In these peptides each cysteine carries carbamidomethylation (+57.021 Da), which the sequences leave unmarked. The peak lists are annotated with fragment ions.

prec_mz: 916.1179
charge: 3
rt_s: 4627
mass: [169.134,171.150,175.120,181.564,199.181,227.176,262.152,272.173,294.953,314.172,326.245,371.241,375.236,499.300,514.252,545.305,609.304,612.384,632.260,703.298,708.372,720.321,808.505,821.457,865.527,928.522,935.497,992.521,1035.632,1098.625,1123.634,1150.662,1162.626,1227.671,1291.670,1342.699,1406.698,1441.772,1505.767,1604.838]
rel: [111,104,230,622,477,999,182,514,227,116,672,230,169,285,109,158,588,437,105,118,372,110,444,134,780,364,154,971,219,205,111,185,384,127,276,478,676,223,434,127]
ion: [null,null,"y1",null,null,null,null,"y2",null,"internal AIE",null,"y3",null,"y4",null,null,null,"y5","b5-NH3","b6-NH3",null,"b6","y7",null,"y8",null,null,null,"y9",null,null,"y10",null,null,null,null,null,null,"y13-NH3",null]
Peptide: QELYDAIEFDENEDK(ac)GPVLQVPR
Confidence: 90%
Modified residues: acetylation on K15 | Formula: C121H184N30O43 | Calculated mass: 2745.3134 Da | Mass error: +6.7 ppm | Protein match: Intermembrane lipid transfer protein VPS13 (VPS13, Q07878) | Residues: 486-508 | Protein's organism: Saccharomyces cerevisiae

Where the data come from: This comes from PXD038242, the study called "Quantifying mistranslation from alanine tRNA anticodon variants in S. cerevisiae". This one is from Saccharomyces cerevisiae. Experimental condition: material: cells; medium: medium lacking leucine and uracil. The protease here was trypsin. Spectra were recorded on Orbitrap Eclipse using HCD fragmentation.